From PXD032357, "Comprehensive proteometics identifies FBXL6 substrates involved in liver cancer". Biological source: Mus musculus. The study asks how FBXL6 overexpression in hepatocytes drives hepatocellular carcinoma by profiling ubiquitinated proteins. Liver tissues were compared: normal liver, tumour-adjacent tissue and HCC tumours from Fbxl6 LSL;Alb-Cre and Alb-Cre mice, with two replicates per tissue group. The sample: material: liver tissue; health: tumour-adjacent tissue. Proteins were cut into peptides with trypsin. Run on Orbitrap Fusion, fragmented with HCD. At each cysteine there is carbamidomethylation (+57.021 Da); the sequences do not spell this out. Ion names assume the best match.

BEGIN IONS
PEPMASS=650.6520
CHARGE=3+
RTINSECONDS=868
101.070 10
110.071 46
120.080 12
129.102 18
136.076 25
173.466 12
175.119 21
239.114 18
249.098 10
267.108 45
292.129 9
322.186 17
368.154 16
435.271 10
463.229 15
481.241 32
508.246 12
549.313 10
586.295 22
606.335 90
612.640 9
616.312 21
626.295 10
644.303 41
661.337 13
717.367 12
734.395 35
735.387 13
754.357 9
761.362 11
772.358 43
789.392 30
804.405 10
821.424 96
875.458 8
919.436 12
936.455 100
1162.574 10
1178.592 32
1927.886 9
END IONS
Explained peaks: 175.119 = y1, 322.186 = y2, 435.271 = y3, 549.313 = y4, 606.335 = y5, 734.395 = y6, 821.424 = y7, 936.455 = y8, 1178.592 = y9, 267.108 = b2, 368.154 = b3, 481.241 = b4, 644.303 = b5, 772.358 = b6, 717.367 = y6-NH3, 804.405 = y7-NH3, 249.098 = b2-H2O, 463.229 = b4-H2O, 626.295 = b5-H2O, 754.357 = b6-H2O, 239.114 = a2, 616.312 = a5, 292.129 = int(YQ), 101.070 = imm. Q, 110.071 = imm. H, 120.080 = imm. F, 136.076 = imm. Y
Sequence: HETLYQK(gg)DSQGNLFR
Conf.: 0.99
Competing matches: none close
Mods: a diglycine remnant of ubiquitin on K7
Elemental formula: C84H128N26O28
Theoretical neutral mass: 1948.9391 Da
Mass error: -2.5 ppm
Bond coverage: 13 of 14
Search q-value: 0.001
Protein: Fructose-bisphosphate aldolase B (Aldob, Q91Y97)
Organism: Mus musculus
Observed mass: 1948.934 Da
Order not fixed by the main ion series: H1-E2